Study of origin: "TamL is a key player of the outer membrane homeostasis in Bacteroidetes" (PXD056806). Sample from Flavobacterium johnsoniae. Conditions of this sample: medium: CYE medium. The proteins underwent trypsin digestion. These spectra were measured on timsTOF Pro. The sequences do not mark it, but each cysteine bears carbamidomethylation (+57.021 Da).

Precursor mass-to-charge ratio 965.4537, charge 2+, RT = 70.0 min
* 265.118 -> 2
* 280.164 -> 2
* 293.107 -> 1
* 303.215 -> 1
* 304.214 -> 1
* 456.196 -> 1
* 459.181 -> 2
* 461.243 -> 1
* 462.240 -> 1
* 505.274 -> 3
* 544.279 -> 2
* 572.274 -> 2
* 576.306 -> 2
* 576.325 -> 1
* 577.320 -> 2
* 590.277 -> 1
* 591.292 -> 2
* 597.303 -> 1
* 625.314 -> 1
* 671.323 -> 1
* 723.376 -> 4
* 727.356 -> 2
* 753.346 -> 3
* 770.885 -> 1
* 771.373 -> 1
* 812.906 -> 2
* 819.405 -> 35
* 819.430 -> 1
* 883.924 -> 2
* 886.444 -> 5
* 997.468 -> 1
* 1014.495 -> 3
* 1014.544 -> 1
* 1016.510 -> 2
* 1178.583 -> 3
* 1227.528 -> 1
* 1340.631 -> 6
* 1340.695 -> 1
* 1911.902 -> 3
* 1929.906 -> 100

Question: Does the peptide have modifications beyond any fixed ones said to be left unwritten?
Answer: Negative.

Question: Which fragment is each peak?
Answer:
y2	303.215
y4	505.274
y5	576.306
y6	723.376
y7	886.444
y8	1014.495
y10	1340.631
y11^2+	727.356
y12^2+	770.885
y13^2+	819.405
y14^2+	883.924
b2	293.107
b5	590.277
b6	753.346
y8-NH3	997.468
b4-H2O	459.181
b5-H2O	572.274
a2	265.118
p	1929.906
PSIY internal	461.243

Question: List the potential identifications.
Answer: YEPSIYYQYFASDKR (very high, 99%)

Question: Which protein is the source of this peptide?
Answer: Type IX secretion system membrane protein, PorP/SprF family (SAMN05444388_108157, A0A1M5RI41), residues 244 to 258.

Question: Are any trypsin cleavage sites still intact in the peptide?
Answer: The missed-cleavage count is 1, with no cut after K14.